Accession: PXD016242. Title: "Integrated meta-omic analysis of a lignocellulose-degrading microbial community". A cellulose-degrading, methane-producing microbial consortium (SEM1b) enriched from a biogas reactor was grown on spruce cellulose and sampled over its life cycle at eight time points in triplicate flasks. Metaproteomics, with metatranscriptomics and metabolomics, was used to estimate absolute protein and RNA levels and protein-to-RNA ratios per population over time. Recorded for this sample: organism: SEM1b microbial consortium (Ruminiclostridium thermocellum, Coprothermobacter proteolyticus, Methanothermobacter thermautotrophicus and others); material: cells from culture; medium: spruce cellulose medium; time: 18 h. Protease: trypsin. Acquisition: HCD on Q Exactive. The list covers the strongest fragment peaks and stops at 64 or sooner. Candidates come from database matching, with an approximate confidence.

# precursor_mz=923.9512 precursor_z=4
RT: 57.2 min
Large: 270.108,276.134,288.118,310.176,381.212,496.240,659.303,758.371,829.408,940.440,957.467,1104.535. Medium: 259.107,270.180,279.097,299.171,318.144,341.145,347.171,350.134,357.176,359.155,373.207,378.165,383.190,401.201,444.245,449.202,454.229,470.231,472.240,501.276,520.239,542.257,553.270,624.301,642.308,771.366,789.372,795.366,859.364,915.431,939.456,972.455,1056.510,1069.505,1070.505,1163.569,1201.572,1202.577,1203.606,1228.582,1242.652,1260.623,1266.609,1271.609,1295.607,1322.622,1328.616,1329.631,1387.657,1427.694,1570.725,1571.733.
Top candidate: GTEIASTFLNQGADIIYHASGASGAGVFQAVYDAYK (prob. 0.90)
Formula: C166H246N42O54
Calculated mass: 3691.7795 Da
Precursor error: -1.0 ppm
Intensity explained: 77%
Backbone bonds with an ion: 13 of 35
Organism: Coprothermobacter proteolyticus
Precursor neutral mass: 3691.776 Da
Residues whose order the peaks leave open: G1-E3, S6-A25, Y35-K36
Marked peaks: 270.108 -> b3-H2O, 276.134 -> internal FQ, 279.097 -> internal YD, 288.118 -> b3, 299.171 -> internal QAV, 310.176 -> y2, 347.171 -> internal FQA, 350.134 -> internal YDA, 357.176 -> internal GADI, 373.207 -> a4, 378.165 -> internal VYD, 381.212 -> y3, 383.190 -> b4-H2O, 401.201 -> b4, 444.245 -> a5, 449.202 -> internal AVYD, 454.229 -> b5-H2O, 470.231 -> y8-H2O++, 472.240 -> b5, 496.240 -> y4, 642.308 -> b7-H2O, 659.303 -> y5, 758.371 -> y6, 789.372 -> b8-H2O, 829.408 -> y7, 939.456 -> y8-H2O, 940.440 -> y8-NH3, 957.467 -> y8, 1104.535 -> y9, 1201.572 -> b12-H2O, 1202.577 -> b12-NH3, 1203.606 -> y10, 1260.623 -> y11, 1387.657 -> b14-H2O